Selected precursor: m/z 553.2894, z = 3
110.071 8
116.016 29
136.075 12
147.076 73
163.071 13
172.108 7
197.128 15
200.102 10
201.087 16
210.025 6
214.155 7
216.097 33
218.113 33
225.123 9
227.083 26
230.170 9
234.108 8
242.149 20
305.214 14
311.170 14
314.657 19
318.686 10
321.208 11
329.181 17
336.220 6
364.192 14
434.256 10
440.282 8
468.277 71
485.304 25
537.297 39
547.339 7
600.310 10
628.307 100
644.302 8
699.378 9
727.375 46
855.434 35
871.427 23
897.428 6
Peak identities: y1 at 147.076; y2 at 234.108; b1 at 468.277; b2 at 628.307; b3 at 727.375; b4 at 855.434; y2-18 at 216.097; a1 at 440.282; a2 at 600.310; a3 at 699.378; int QL-28 at 214.155; int QL at 242.149; int QLS-18 at 311.170; int QLS at 329.181; immonium Y at 136.075; tag ion at 305.214
Call: (tmtpro)-YC(cam)VQLSQIQSQ - 99%
Modified residues: a TMTpro tag on the N-terminus and carbamidomethylation on C2
Elemental formula: C65[13C]7H117N17[15N]2O23S
Backbone bonds with an ion: 6 of 10
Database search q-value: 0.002
Source protein: Keratin, type I cytoskeletal 10 (Krt10, Q6IFW6)
Protein positions: 399-409
Observed mass: 1656.846 Da

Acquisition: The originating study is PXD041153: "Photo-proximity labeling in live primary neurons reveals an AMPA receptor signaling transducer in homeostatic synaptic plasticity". Taxonomy: Rattus norvegicus. Conditions of this sample: material: primary neurons. Proteins were proteolysed with trypsin. MS used: Orbitrap Exploris 480. Fragment m/z values are singly charged equivalents where a charge could be assigned, and as recorded otherwise.